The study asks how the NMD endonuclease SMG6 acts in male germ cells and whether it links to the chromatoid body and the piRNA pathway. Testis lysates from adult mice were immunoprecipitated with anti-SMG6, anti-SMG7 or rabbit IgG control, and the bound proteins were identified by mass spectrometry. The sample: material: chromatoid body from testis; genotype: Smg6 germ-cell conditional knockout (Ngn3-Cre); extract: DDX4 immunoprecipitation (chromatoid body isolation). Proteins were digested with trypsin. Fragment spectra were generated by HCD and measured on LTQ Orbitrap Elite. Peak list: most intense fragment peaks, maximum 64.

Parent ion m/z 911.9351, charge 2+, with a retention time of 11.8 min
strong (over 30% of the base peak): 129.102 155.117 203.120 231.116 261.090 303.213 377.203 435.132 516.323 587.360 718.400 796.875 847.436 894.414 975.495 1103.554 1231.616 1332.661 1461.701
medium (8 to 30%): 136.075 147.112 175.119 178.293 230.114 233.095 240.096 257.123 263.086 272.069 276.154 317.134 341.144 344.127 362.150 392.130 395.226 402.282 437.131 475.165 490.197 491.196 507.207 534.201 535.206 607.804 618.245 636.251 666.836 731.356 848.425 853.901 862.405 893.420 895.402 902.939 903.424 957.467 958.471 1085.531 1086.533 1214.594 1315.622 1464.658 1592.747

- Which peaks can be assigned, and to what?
  147.112 -> y1 +K, 303.213 -> y2 +R, 402.282 -> y3 +V, 516.323 -> y4 +N, 587.360 -> y5 +A, 718.400 -> y6 +M, 847.436 -> y7 +E, 975.495 -> y8 +Q, 1103.554 -> y9 +Q, 1231.616 -> y10 +Q, 1332.661 -> y11 +T, 666.836 -> y11^2, 1461.701 -> y12 +E, 731.356 -> y12^2, 1592.747 -> y13 +M, 796.875 -> y13^2, 231.116 -> b2 +VM, 491.196 -> b4 +ME, 129.102 -> y1-H2O, 958.471 -> y8-NH3, 1086.533 -> y9-NH3, 1214.594 -> y10-NH3, 607.804 -> y10-NH3^2, 203.120 -> a2, 903.424 -> p-NH3^2, 230.114 -> internal TQ, 233.095 -> internal ME-CO, 257.123 -> internal QQ, 261.090 -> internal ME, 263.086 -> internal MM, 392.130 -> internal MME, 490.197 -> internal METQ

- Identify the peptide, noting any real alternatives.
  #1 VMMETQQQEMANVRK	99%

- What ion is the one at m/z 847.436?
  m/z: 847.436 | Ion: y7 | Description: the last 7 residues (EMANVRK), charge 1+

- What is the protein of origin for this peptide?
  Synaptonemal complex protein 3 (Sycp3, P70281), residues 233 to 247.

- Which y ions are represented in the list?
  y1, y2, y3, y4, y5, y6, y7, y8, y9, y10, y11, y12 and y13.